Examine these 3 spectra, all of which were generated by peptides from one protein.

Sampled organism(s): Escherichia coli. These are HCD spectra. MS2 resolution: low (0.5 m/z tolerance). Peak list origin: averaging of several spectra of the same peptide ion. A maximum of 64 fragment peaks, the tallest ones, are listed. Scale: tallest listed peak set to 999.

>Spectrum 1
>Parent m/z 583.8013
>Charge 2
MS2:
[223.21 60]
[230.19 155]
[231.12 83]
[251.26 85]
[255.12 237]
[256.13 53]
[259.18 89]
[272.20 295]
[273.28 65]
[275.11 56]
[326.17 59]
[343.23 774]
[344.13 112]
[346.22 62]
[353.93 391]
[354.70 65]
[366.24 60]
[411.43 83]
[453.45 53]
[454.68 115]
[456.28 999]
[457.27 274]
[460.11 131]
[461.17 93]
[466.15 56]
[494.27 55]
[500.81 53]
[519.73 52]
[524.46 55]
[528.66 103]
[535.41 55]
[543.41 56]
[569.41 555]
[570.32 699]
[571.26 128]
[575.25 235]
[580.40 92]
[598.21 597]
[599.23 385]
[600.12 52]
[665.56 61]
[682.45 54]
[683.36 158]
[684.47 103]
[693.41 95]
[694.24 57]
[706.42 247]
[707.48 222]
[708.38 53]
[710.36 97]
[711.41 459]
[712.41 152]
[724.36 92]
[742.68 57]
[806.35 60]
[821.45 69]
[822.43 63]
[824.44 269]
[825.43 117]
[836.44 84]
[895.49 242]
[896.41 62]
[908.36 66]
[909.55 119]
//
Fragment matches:
456.28 → y4
343.23 → y3
598.21 → b5
569.41 → y5
711.41 → b6
353.93 → y6^2
272.20 → y2
457.27 → y4 13C
824.44 → b7
706.42 → y6
895.49 → b8
255.12 → y2-NH3
683.36 → a6
712.41 → b6 13C
825.43 → b7 13C
454.68 → y8^2
693.41 → b6-H2O
461.17 → b4
259.18 → b2
411.43 → y7^2
821.45 → y7
346.22 → b3
896.41 → b8 13C
806.35 → b7-H2O
326.17 → y3-NH3
Candidates, best first:
  Q[-17.0265]FSDHIIAPR (almost certain, 99%)

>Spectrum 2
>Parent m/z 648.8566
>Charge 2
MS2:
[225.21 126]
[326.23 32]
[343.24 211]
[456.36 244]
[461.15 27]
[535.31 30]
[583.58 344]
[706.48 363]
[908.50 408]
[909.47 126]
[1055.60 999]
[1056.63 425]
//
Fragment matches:
1055.60 → y9
1056.63 → y9 13C
908.50 → y8
706.48 → y6
583.58 → y10-H2O^2
456.36 → y4
343.24 → y3
909.47 → y8 13C
225.21 → b2-NH3
326.23 → y3-NH3
Candidates, best first:
  IQFSDHIIAPR (almost certain, 99%)

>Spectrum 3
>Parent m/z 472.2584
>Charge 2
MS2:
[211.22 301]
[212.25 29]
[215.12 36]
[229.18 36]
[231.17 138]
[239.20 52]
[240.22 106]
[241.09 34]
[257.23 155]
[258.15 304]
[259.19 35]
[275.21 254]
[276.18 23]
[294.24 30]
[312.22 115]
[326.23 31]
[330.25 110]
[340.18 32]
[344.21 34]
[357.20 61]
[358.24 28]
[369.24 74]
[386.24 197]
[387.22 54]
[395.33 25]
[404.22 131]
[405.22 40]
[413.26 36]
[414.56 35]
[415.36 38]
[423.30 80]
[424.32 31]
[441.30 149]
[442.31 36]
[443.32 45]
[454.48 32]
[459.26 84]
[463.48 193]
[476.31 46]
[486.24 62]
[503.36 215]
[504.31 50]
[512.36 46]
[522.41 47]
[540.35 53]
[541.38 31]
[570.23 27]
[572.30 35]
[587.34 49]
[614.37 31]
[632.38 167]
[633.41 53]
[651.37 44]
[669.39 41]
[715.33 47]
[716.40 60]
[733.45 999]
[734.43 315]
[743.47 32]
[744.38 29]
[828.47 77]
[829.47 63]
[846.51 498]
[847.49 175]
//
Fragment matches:
733.45 → y6
846.51 → y7
734.43 → y6 13C
258.15 → y2-NH3
211.22 → b2
275.21 → y2
503.36 → y4
386.24 → y3-H2O
463.48 → prec-H2O^2
847.49 → y7 13C
632.38 → y5
257.23 → y2-H2O
441.30 → b4
404.22 → y3
312.22 → b3
423.30 → b4-H2O
828.47 → y7-H2O
716.40 → y6-NH3
540.35 → b5
633.41 → y5 13C
504.31 → y4 13C
522.41 → b5-H2O
512.36 → a5
651.37 → b6-H2O
669.39 → b6
405.22 → y3 13C
442.31 → b4 13C
413.26 → a4
614.37 → y5-H2O
424.32 → b4-H2O 13C
294.24 → b3-H2O
Candidates, best first:
  PLTEVEQK (almost certain, 99%)

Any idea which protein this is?
Metal-binding protein ZinT (zinT, P76344).

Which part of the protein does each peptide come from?
PLTEVEQK (32-39), IQFSDHIIAPR (162-172), QFSDHIIAPR (163-172).

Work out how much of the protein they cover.
In residues: 19 of 216, or 9%.